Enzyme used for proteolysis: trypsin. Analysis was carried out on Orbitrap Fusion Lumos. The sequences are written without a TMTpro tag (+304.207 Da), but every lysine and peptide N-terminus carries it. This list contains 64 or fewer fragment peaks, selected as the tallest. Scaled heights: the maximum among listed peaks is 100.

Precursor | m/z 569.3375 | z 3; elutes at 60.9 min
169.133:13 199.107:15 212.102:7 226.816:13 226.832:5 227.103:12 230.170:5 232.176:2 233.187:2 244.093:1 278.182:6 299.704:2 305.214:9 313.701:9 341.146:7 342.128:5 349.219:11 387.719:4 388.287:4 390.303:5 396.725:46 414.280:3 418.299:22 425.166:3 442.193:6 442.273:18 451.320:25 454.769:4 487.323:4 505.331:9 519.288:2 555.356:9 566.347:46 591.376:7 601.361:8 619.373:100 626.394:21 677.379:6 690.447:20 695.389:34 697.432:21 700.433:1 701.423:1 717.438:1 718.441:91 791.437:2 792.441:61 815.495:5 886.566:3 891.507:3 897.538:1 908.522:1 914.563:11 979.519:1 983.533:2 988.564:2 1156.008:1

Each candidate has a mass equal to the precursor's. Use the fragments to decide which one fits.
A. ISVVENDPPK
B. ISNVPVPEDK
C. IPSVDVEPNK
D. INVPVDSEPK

Pick B, ISNVPVPEDK.

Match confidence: confident, 99%
What each peak is:
- internal-PE-CO, 199.107
- internal-PE, 227.103
- tag ion, 305.214
- internal-PED, 342.128
- y4-H2O++, 387.719
- a1, 390.303
- y4++, 396.725
- b1, 418.299
- y1, 451.320
- b2-H2O, 487.323
- b2, 505.331
- y2, 566.347
- a3, 591.376
- b3-H2O, 601.361
- b3, 619.373
- y3-H2O, 677.379
- a4, 690.447
- y3, 695.389
- b4-H2O, 700.433
- b4, 718.441
- y4, 792.441
- b5, 815.495
- a6, 886.566
- y5, 891.507
- b6-NH3, 897.538
- b6, 914.563
- y6, 988.564